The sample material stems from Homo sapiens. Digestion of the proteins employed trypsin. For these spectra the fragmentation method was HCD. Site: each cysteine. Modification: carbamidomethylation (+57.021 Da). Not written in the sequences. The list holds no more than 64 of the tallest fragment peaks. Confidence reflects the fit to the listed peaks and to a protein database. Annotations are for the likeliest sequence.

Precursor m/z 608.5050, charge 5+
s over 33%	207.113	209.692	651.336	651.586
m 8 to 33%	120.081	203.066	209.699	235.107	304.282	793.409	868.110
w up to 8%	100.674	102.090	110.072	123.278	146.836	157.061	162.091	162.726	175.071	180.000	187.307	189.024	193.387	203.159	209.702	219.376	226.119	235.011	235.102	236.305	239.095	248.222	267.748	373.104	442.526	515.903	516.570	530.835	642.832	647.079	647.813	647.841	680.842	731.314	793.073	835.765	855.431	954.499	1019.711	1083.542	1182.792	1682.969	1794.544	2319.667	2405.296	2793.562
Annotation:
* 207.113 = y3^2 +EHK
* 855.431 = y7
* 954.499 = y8 +V
* 1083.542 = y9 +E
* 793.073 = y21^3
* 835.765 = y22^3 +Q
* 868.110 = y23^3 +P
* 235.107 = b2 +SF
* 731.314 = b14-18^2
* 110.072 = imm H
* 120.081 = imm F
* 793.409 = y21^3 iso1
Top hit: SFSDPQSSTDRVGDIHILEVTNNLEHK
Estimated confidence: good
Mods: none
Elemental formula: C129H204N38O47
Explained intensity: 31%
Cleavages seen: 8 of 26
Protein: Zinc finger and BTB domain-containing protein 5 (ZBTB5, O15062)
Protein positions: 378-404
Residues whose order the peaks leave open: S1-F2, S3-D4, S7-L18, T21-L24, E25-K27